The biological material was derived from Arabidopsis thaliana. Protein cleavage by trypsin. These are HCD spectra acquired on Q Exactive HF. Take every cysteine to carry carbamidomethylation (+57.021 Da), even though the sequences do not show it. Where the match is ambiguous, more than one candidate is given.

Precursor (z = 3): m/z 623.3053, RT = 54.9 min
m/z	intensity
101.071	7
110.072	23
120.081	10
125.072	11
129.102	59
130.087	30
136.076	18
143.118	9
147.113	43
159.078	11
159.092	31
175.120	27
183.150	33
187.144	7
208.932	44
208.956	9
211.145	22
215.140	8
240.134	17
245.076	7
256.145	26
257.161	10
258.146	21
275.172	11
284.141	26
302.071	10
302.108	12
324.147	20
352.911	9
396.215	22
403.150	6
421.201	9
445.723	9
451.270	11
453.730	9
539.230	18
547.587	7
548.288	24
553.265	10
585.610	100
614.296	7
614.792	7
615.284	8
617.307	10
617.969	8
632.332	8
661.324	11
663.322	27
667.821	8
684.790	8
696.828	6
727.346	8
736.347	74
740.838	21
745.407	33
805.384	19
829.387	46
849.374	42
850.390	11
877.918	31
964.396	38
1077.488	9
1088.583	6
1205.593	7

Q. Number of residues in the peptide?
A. 15 amino acid residues.

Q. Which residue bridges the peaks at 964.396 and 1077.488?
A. The gap comes to 113.092. The residue that fits is leucine or isoleucine (L/I), residue mass 113.084.

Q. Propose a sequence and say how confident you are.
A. {"LPWHEKLDGEDCIQK": 0.99}

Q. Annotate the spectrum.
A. 585.610: y14^3; 736.347: y12^2; 129.102: y1-H2O; 829.387: y13^2; 147.113: y1; 849.374: y7; 964.396: y8; 183.150: a2; 877.918: y14^2; 159.092: W immonium; 130.087: y1-NH3; 663.322: b5; 256.145: PW-CO internal; 284.141: PW internal; 548.288: y4; 110.072: H immonium; 211.145: b2; 396.215: b6^2; 740.838: b12^2; 258.146: y2-NH3; 324.147: WH internal; 275.172: y2; 257.161: y2-H2O; 617.307: parent-H2O^3; 1077.488: y9; 421.201: PWH internal; 727.346: y12-H2O^2; 667.821: y11^2; 1205.593: b10; 101.071: Q immonium; 245.076: ED internal